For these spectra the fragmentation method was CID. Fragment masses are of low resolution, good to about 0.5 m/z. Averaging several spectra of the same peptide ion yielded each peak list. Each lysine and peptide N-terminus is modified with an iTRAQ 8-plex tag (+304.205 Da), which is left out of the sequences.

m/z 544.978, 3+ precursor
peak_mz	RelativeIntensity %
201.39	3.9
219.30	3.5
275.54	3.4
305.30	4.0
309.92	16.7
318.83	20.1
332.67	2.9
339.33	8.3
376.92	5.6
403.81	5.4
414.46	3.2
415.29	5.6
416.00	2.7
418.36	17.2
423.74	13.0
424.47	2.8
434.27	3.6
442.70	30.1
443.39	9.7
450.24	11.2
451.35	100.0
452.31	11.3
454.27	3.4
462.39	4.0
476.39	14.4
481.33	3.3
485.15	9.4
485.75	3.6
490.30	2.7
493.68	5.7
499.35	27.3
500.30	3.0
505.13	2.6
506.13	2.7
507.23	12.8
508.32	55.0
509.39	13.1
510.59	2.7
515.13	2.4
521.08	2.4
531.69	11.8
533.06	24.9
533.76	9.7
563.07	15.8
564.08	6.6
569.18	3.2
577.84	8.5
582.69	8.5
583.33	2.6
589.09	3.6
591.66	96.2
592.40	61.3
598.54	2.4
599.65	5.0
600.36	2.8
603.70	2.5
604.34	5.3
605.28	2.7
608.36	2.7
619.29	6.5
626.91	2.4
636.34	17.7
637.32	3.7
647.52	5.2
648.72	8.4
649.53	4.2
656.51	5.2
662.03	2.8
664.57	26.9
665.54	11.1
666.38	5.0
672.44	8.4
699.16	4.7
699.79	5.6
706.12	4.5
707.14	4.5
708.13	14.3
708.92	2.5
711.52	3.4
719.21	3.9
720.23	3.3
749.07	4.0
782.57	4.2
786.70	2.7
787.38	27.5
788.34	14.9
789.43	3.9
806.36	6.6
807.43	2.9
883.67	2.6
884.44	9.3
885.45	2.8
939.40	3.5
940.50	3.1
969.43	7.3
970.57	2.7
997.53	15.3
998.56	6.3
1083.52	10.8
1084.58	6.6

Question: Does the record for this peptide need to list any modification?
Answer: No, nothing to report.

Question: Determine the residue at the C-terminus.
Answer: Lysine, symbol K.

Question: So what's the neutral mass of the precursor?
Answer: 1631.912 Da, where the mass equals 3 times (m/z − 1.00728).

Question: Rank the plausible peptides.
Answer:
1. IWDSYNVK [0.99]

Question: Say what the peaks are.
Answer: 418.36 is b1, 451.35 is y1, 452.31 is y1 isotope, 476.39 is b5-H2O++, 485.15 is b5++, 591.66 is b7++, 604.34 is b2, 605.28 is b2 isotope, 664.57 is y3, 665.54 is y3 isotope, 806.36 is b4, 807.43 is b4 isotope, 969.43 is b5, 970.57 is b5 isotope, 1083.52 is b6, 1084.58 is b6 isotope

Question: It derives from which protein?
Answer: T-complex protein 1 subunit gamma (CCT3, Q84WV1), residues 495 to 502.